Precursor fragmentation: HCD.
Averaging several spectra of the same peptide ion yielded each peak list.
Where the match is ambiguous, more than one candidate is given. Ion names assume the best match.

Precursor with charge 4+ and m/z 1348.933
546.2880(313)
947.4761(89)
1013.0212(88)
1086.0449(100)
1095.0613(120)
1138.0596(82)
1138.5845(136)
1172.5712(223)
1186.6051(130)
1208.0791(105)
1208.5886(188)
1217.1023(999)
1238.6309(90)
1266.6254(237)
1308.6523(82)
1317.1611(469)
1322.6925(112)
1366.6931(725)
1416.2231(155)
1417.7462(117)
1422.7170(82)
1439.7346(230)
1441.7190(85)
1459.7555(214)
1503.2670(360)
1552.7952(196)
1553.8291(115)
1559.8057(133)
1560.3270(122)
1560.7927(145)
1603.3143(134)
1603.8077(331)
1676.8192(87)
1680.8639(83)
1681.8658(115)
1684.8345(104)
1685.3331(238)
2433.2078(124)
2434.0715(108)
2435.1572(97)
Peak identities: {"546.2880": "y5", "1138.5845": "y10", "2433.2078": "y22", "1217.1023": "y22^2+", "1266.6254": "y23^2+", "1317.1611": "y24^2+", "1366.6931": "y25^2+", "1416.2231": "y26^2+", "1459.7555": "y27^2+", "1503.2670": "y28^2+", "1559.8057": "y29^2+", "1603.3143": "y30^2+", "1684.8345": "y31^2+", "1172.5712": "b12", "1439.7346": "b15", "1552.7952": "b16", "1680.8639": "b17", "1013.0212": "b21^2+", "1138.0596": "b23^2+", "1208.0791": "y22-H2O^2+", "1208.5886": "y22-NH3^2+", "1308.6523": "y24-NH3^2+", "1422.7170": "b15-NH3", "947.4761": "b20-H2O^2+", "1086.0449": "b22-NH3^2+", "1560.3270": "y29^2+ 13C", "1603.8077": "y30^2+ 13C", "1681.8658": "b17 13C", "1685.3331": "y31^2+ 13C"}
Best hit: NSGALTSGVHTFPAVLQSSGLYSLSSVVTVPSSSLGTQTYIC[Carbamidomethyl]NVNHKPSNTK
Reliability: 0.90
PTMs: carbamidomethylation on C42 | Theoretical neutral mass: 5391.7045 Da | Matched intensity: 84% | Bonds covered: 16 of 51 | Order taken from the database: N1-F12, P13-V15, S18-L21, P31-C42, N43-K47, P48-K52